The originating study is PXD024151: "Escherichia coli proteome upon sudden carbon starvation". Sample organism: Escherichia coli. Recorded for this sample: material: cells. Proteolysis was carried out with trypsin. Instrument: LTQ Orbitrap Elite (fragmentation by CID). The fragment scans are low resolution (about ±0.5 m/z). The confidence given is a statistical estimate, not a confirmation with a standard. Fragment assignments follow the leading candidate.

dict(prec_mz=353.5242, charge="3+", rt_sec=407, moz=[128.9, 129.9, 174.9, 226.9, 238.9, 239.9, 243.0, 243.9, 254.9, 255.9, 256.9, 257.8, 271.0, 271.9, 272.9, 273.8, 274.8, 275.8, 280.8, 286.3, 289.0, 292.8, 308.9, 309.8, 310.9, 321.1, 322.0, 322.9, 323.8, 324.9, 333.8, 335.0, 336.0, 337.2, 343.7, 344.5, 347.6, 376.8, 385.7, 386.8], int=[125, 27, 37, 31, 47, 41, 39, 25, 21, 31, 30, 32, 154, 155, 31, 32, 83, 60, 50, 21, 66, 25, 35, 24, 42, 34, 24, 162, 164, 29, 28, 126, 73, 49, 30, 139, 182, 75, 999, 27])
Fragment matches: 174.9 y1, 271.0 b2-H2O, 271.9 b2-NH3, 289.0 b2, 347.6 precursor-H2O+++, 385.7 y7++
Call: C[Carbamidomethyl]KPTSPGRR
Confidence: 0.98
Mods: carbamidomethylation on C1 | Elemental formula: C42H75N17O13S | Precursor error: +5.3 ppm | Share of listed intensity explained: 47% | Bonds covered: 2 of 8 | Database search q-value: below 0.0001 | Taxon: Escherichia coli